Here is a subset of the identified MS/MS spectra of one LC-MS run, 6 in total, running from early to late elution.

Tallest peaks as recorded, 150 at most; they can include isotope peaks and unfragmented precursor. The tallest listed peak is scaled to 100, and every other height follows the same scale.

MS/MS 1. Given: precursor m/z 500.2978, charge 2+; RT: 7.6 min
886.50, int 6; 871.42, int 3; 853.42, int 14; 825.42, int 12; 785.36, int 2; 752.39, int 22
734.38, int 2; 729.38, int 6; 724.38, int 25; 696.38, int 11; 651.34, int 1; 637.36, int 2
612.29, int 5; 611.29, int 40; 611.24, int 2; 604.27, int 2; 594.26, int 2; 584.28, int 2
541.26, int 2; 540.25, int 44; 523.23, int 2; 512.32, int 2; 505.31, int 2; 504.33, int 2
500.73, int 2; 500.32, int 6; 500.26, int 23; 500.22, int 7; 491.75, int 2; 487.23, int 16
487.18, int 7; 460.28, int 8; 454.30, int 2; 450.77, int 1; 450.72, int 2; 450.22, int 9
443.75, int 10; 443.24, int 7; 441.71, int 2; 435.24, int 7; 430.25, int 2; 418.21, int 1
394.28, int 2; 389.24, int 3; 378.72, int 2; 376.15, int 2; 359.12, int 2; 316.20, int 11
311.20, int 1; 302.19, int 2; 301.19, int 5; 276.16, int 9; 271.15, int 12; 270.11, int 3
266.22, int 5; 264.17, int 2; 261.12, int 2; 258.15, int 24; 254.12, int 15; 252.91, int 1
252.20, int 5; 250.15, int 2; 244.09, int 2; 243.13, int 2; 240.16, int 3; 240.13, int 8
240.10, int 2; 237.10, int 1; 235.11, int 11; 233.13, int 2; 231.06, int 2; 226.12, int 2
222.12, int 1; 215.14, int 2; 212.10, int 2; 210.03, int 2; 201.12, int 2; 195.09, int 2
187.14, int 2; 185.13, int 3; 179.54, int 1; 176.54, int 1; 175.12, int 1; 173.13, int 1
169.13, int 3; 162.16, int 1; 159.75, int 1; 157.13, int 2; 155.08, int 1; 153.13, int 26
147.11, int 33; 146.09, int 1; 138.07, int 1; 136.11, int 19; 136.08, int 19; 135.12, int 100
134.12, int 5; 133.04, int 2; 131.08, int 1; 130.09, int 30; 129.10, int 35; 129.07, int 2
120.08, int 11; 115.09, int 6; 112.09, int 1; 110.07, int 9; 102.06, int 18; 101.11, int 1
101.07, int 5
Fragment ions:
153.13 y1
266.22 y2
394.28 y3
637.36 y5
752.39 y6
886.50 y7
443.75 y7(2+)
734.38 b6
135.12 y1-H2O
136.11 y1-NH3
504.33 y4-H2O
505.31 y4-NH3
435.24 y7-NH3(2+)
101.07 imm. Q
Ranking:
  IK[Label:13C(6)]DDQQLK[Label:13C(6)] 85%

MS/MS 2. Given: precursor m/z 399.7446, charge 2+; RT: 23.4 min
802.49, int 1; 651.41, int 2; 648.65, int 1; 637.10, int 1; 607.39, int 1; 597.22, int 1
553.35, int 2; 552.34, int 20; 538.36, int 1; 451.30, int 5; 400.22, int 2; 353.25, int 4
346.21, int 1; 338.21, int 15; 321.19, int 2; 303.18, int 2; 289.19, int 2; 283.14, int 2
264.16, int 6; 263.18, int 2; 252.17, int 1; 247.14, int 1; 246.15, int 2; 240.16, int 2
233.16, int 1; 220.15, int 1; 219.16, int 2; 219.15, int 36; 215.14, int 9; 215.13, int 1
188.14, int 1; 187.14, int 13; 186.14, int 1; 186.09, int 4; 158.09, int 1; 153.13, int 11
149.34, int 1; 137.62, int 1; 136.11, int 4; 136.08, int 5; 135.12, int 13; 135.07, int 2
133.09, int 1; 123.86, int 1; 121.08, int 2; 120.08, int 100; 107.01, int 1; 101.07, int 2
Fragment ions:
153.13 y1
338.21 y3
451.30 y4
552.34 y5
651.41 y6
247.14 b2
135.12 y1-H2O
136.11 y1-NH3
263.18 y2-H2O
264.16 y2-NH3
321.19 y3-NH3
219.15 a2
158.09 internal GQ-CO
186.09 internal GQ
187.14 internal TL-CO
215.14 internal TL
400.22 internal TLGQ
101.07 imm. Q
120.08 imm. F
121.08 imm. F+i
220.15 a2+i
553.35 y5+i
Ranking:
  FVTLGQK[Label:13C(6)] 99%

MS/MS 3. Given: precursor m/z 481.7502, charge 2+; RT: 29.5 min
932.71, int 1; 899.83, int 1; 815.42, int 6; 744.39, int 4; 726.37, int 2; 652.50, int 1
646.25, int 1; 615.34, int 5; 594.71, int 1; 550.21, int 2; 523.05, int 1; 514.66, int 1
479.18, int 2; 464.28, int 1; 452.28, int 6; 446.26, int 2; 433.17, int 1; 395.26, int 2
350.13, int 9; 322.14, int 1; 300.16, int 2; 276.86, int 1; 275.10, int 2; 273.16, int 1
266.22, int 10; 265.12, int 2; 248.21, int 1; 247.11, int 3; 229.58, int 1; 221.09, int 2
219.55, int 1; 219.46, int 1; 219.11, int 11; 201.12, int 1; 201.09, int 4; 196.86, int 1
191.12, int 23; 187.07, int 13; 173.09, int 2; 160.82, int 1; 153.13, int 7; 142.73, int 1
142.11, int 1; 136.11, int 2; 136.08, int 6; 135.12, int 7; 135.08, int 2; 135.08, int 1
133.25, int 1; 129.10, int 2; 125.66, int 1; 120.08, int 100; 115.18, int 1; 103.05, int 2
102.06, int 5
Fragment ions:
153.13 y1
266.22 y2
395.26 y3
452.28 y4
615.34 y5
744.39 y6
815.42 y7
219.11 b2
135.12 y1-H2O
136.11 y1-NH3
248.21 y2-H2O
726.37 y6-H2O
191.12 a2
173.09 internal AE-CO
187.07 internal GE
201.09 internal AE
221.09 internal YG
300.16 internal GEI
350.13 internal EYG
479.18 internal EYGE
102.06 imm. E
120.08 imm. F
136.08 imm. Y
Ranking:
  FAEYGEIK[Label:13C(6)] 99%

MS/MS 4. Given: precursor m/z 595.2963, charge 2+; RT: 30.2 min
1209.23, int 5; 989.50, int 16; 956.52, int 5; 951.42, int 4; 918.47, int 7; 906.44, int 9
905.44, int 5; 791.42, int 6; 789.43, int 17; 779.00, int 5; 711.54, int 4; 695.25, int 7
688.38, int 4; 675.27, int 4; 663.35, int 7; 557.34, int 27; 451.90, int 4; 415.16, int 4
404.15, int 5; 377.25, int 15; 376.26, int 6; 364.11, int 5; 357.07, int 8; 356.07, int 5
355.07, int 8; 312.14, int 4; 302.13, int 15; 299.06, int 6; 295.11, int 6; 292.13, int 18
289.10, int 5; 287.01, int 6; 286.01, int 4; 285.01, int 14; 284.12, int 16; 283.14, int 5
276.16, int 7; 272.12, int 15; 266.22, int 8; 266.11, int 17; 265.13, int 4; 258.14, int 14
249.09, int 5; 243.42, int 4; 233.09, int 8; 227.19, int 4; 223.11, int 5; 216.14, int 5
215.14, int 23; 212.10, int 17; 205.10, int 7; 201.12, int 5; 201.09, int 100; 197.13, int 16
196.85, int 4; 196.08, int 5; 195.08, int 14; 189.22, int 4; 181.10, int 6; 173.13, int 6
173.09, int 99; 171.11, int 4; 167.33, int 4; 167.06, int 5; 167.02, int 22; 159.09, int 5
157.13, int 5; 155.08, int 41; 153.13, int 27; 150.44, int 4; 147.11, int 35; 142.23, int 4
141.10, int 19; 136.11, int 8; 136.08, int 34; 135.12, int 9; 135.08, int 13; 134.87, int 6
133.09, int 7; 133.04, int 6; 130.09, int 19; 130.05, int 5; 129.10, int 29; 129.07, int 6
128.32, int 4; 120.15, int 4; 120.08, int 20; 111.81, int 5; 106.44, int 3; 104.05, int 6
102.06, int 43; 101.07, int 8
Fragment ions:
153.13 y1
266.22 y2
557.34 y4
688.38 y5
789.43 y6
918.47 y7
989.50 y8
201.09 b2
272.12 b3
135.12 y1-H2O
136.11 y1-NH3
376.26 y3-H2O
377.25 y3-NH3
173.09 a2
284.12 internal AET-H2O
302.13 internal AET
101.07 imm. Q
102.06 imm. E
104.05 imm. M
136.08 imm. Y
Ranking:
  AEAETMYQIK[Label:13C(6)] 99%

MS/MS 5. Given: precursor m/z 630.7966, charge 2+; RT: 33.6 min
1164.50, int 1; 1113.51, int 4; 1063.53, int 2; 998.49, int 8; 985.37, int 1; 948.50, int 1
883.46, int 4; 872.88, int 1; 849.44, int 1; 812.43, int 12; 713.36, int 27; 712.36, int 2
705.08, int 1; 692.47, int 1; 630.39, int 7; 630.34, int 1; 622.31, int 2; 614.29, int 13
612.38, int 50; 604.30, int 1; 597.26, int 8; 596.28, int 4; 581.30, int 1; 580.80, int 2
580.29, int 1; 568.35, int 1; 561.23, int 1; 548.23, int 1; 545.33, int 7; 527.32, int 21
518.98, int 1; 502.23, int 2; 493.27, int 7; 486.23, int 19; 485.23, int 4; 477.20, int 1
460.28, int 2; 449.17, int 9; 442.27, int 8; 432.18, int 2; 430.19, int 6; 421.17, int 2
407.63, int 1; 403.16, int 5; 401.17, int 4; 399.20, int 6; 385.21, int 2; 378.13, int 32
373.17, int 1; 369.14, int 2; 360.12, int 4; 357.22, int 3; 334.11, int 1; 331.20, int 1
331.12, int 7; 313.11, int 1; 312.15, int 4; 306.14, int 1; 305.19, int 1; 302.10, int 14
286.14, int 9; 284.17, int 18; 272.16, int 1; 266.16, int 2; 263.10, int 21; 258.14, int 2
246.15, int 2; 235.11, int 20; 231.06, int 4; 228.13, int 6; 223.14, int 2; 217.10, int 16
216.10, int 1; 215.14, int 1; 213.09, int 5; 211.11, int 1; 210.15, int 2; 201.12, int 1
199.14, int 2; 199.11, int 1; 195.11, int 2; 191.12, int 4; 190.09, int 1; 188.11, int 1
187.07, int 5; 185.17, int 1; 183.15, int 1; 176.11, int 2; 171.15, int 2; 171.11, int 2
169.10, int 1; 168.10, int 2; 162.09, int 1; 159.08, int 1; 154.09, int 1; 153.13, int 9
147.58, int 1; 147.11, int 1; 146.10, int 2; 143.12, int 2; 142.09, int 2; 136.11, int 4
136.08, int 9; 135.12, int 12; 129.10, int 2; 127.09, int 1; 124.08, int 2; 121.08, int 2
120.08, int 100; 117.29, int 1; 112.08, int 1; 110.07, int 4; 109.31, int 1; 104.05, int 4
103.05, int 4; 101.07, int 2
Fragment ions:
153.13 y1
284.17 y2
399.20 y3
486.23 y4
614.29 y5
713.36 y6
812.43 y7
883.46 y8
998.49 y9
1113.51 y10
263.10 b2
378.13 b3
449.17 b4
548.23 b5
135.12 y1-H2O
136.11 y1-NH3
266.16 y2-H2O
596.28 y5-H2O
597.26 y5-NH3
360.12 b3-H2O
235.11 a2
421.17 a4
143.12 internal AV-CO
159.08 internal DA-CO
171.11 internal AV
171.15 internal VV-CO
187.07 internal DA
199.14 internal VV
216.10 internal QS
228.13 internal VQ
231.06 internal DD
286.14 internal DAV
302.10 internal DDA
313.11 internal QSD-H2O
331.12 internal QSD
334.11 internal SDM
385.21 internal DAVV
401.17 internal DDAV
430.19 internal VQSD
101.07 imm. Q
104.05 imm. M
120.08 imm. F
121.08 imm. F+i
Ranking:
  FDDAVVQSDMK[Label:13C(6)] 99%

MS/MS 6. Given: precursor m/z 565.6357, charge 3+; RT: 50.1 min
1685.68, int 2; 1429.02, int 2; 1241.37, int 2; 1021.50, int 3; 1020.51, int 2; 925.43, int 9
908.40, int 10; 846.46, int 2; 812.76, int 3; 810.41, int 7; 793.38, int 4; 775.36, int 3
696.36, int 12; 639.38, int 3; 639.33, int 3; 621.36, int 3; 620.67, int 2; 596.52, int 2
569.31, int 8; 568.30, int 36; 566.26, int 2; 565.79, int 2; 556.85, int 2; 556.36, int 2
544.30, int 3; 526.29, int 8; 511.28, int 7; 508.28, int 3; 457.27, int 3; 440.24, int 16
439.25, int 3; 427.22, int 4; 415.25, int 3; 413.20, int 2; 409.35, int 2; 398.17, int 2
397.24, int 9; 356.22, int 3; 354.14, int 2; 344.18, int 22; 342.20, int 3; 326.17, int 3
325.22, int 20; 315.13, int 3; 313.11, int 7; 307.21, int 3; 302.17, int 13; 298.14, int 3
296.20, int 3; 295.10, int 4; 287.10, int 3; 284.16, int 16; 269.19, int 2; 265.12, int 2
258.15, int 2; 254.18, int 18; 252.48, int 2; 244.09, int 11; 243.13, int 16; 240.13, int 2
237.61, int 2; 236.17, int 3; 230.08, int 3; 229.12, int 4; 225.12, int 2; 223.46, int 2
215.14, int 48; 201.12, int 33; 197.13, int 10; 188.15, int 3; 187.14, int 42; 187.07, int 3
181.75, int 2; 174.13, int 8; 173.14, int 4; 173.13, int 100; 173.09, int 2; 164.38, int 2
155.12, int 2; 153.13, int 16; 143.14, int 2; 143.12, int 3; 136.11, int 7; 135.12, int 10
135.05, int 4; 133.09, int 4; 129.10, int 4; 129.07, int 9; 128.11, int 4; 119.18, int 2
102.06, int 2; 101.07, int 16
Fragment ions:
153.13 y1
254.18 y2
325.22 y3
440.24 y4
511.28 y5
568.30 y6
696.36 y8
810.41 y9
925.43 y10
201.12 b2
302.17 b3
415.25 b4
544.30 b5
135.12 y1-H2O
136.11 y1-NH3
236.17 y2-H2O
307.21 y3-H2O
793.38 y9-NH3
908.40 y10-NH3
1020.51 y11-H2O
1021.50 y11-NH3
284.16 b3-H2O
397.24 b4-H2O
526.29 b5-H2O
639.38 b6-H2O
173.13 a2
101.07 internal GA-CO
129.07 internal GA
173.09 internal AT
187.07 internal AD
187.14 internal TL-CO
197.13 internal TL-H2O
215.14 internal TL
225.12 internal LE-H2O
229.12 internal LD
230.08 internal DN
243.13 internal LE
244.09 internal GAD
287.10 internal DNG
315.13 internal AGAD
326.17 internal TLE-H2O
342.20 internal LLD
344.18 internal TLE
356.22 internal LEL
457.27 internal TLEL
102.06 imm. E
174.13 a2+i
188.15 internal TL-CO+i
569.31 y6+i
Ranking:
  TVTLELLDNGAGADATK[Label:13C(6)] 99%

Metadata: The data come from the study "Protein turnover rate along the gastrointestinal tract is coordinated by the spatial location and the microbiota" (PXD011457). The specimen is from Mus musculus. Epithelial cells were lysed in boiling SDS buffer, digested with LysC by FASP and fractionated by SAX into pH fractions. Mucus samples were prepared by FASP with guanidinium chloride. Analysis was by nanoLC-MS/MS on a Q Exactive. Recorded for this sample: treatment: germ-free. The method of fragmentation was HCD.